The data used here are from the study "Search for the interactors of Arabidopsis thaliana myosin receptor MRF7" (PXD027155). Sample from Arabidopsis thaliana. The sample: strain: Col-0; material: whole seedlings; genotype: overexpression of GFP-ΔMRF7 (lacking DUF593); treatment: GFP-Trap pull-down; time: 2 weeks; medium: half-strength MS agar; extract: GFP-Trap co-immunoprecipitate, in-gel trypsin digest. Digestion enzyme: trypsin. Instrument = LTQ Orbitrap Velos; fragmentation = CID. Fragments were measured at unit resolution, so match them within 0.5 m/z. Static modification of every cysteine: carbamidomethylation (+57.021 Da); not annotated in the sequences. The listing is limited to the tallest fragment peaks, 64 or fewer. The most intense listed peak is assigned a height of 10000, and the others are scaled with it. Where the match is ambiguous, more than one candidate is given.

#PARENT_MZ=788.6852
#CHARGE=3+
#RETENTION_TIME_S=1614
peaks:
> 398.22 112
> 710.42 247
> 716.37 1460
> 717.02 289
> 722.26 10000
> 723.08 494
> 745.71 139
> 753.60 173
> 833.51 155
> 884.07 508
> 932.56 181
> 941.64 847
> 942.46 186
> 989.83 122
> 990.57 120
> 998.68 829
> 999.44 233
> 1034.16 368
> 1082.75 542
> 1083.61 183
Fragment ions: y15++ = 884.07 | y16++ +D = 941.64 | y17++ +N = 998.68 | y18++ +A = 1034.16 | y19++ +P = 1082.75 | y19+++ = 722.26 | y19-H2O+++ or y19-NH3+++ = 716.37
Leading candidate: EAPANDTDNTSETEDQKELEK
Certainty: highly likely, 90%
Other candidates: none
Mods: none
Theoretical neutral mass: 2363.0248 Da
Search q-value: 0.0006
Observed mass: 2363.034 Da
Residues the ladder does not order: E1-A2, T7-K21